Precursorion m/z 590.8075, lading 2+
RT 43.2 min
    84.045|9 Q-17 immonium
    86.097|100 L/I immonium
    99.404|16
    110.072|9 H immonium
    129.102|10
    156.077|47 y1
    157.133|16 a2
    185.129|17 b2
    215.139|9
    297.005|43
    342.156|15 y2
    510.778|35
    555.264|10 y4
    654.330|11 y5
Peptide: LADQVVVNWH [high]
Theoretical neutral mass: 1179.6037 Da
Precursor mass error: -2.7 ppm
Explained intensity: 67%
Cleavages seen: 5 of 9
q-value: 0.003
From protein: Carboxymuconolactone decarboxylase-like domain-containing protein (XB22169562.L, A0A974I3V2)
Position in protein: 147-156
Taxon: Xenopus laevis
Measured neutral mass: 1179.600 Da
Residues whose order the peaks leave open: L1-A2, D3-V5, V7-N8

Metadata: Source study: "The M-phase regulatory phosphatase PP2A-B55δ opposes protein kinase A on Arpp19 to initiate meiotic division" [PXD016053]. Taxonomy: Xenopus laevis. Digested with trypsin. The spectra were recorded on Q Exactive Plus.